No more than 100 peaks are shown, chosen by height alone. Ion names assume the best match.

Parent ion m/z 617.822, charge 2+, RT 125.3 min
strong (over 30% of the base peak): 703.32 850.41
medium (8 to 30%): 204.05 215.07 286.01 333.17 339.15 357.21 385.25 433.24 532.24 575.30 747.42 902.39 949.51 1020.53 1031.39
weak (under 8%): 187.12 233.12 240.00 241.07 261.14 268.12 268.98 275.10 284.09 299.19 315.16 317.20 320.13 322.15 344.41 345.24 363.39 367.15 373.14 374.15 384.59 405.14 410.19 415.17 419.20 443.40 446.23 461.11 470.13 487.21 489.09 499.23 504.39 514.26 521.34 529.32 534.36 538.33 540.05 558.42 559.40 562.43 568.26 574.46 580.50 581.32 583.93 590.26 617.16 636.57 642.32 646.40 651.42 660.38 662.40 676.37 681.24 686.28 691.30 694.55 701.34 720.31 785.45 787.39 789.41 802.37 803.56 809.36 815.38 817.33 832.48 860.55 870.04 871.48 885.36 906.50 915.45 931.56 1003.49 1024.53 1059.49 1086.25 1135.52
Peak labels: 204.05: y2 +GK, 333.17: y3 +E, 446.23: y4 +L, 575.30: y5 +E, 703.32: y6 +Q, 850.41: y7 +F, 949.51: y8 +V, 1020.53: y9 +A, 1135.52: y10 +D, 568.26: y10++, 215.07: b2 +VD, 286.01: b3 +A, 385.25: b4 +V, 532.24: b5 +F, 660.38: b6 +Q, 789.41: b7 +E, 902.39: b8 +L, 1031.39: b9 +E, 315.16: y3-H2O, 686.28: y6-NH3, 832.48: y7-H2O, 367.15: b4-H2O, 514.26: b5-H2O, 642.32: b6-H2O, 885.36: b8-NH3, 357.21: a4
Potential peptides:
1) VDAVFQELEGK	confident, 99%
Bond coverage: 9 of 10; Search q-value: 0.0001; Order not shown by the fragments: G10-K11

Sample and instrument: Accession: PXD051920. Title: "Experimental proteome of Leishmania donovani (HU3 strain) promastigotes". The biological source of the sample is Leishmania donovani. Deep proteome profiling of Leishmania donovani HU3 promastigotes used for proteogenomic re-annotation of the genome, including new protein-coding genes, N-terminal extensions and post-translational modifications. A single cultured sample was digested by different procedures (S-Trap or in-gel, trypsin or chymotrypsin) and analysed by LC-MS/MS; there are no experimental groups. Conditions of this sample: strain: HU3; material: promastigote cells; time: mid-logarithmic growth phase; medium: RPMI with 10% fetal bovine serum and hemin. Cleavage enzyme: trypsin. The instrument used was LTQ Orbitrap Velos. Low-resolution MS/MS; allow 0.5 m/z on fragment masses.